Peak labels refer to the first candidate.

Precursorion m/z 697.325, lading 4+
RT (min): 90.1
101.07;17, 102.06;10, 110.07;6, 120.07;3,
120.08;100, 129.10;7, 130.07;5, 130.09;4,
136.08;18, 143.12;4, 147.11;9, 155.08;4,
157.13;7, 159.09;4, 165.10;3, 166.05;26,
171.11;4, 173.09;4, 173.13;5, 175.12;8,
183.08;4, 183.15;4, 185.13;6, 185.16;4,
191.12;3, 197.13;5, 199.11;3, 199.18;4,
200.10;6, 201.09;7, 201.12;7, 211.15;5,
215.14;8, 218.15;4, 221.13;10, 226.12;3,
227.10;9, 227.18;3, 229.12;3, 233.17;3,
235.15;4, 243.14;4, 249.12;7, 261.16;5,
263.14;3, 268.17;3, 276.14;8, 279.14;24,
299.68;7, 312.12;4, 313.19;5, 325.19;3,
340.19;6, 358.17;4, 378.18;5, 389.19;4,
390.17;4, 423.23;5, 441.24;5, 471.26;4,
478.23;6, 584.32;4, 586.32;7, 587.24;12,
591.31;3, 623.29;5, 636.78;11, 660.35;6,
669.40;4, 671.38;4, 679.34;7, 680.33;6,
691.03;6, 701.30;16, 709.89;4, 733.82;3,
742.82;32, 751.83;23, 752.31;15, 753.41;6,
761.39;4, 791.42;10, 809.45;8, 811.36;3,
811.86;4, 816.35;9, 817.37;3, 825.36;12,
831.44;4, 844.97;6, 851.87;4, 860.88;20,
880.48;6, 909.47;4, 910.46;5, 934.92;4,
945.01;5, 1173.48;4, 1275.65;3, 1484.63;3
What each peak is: y1 +M[+15.9949] = 166.05, y2 +L = 279.14, y4 +AQ = 478.23, y5 +I = 591.31, b2 +PE = 227.10, b10 = 1173.48, b10(2+) = 587.24, b11(2+) +V = 636.78, b12(2+) +E = 701.30, b13(2+) +T = 751.83, b14(2+) +F = 825.36, b15(2+) +A = 860.88, b16(3+) +F = 623.29, y2-CH4SO = 215.14, y3-H2O = 389.19, y3-NH3 = 390.17, b13-H2O = 1484.63, b13-H2O(2+) = 742.82, b14-H2O(2+) = 816.35, b15-H2O(2+) = 851.87, a2 = 199.11, internal IA-CO = 157.13, internal AE-CO = 173.09, internal AE-H2O = 183.08, internal IA = 185.13, internal QA = 200.10, internal AE = 201.09, internal EV-CO = 201.12, internal TF-CO = 221.13, internal EV = 229.12, internal EI = 243.14, internal TF = 249.12, internal FQ = 276.14, internal IAQ = 313.19, Imm-Q = 101.07, Imm-E = 102.06, Imm-H = 110.07, Imm-F = 120.08
Candidate peptides:
- PEEVHHGEEEVETFAFQAEIAQLM[+15.9949] - secure, 99%
Mods: oxidation on M24; Theoretical neutral mass: 2785.2541 Da; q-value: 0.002; From protein: Heat shock protein HSP 90-beta (HSP90AB1, P08238); Residues: 2-25; Taxon: Homo sapiens; Neutral mass: 2785.271 Da; Order not fixed by the main ion series: P1-E2, E3-E10, Q17-E19, A21-Q22

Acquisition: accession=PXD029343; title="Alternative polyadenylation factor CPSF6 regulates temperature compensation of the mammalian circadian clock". Sample: Homo sapiens. Conditions of this sample: strain: U-2 OS; material: cells. Digestion of the proteins employed trypsin. Fragmentation by HCD; spectra measured on Q Exactive HF.